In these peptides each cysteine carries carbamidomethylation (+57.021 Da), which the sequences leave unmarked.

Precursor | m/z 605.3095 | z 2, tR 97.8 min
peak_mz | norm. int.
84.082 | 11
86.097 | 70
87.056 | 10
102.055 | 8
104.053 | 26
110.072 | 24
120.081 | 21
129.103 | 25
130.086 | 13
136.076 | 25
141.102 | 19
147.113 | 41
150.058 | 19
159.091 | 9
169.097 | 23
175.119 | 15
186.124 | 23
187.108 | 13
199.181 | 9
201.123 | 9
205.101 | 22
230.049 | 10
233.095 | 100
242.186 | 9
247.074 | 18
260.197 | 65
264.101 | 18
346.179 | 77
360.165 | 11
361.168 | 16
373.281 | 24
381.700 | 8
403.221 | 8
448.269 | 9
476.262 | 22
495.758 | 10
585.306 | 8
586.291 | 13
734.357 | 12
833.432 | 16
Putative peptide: APVAHPPYINM, 0.99
Mods: none | Monoisotopic mass: 1208.6012 Da | Precursor error: +2.7 ppm | Intensity explained: 36% | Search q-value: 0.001 | Organism: Caenorhabditis elegans | Stretches of unproven order: A1-P2, V3-H5, P6-Y8
Assigned peaks: {"y1 +M": 150.058, "y2 +N": 264.101, "y6": 734.357, "b2 +AP": 169.097, "b5 +VAH": 476.262, "b8 +PPY": 833.432, "y2-17": 247.074, "a2": 141.102, "a5": 448.269, "int PPYIN": 585.306, "immonium L/I": 86.097, "immonium N": 87.056, "immonium M": 104.053, "immonium H": 110.072, "immonium Y": 136.076}

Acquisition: Organisms in this study: Caenorhabditis elegans and Homo sapiens. Digestion: trypsin. Instrument and fragmentation method: Q Exactive HF, HCD.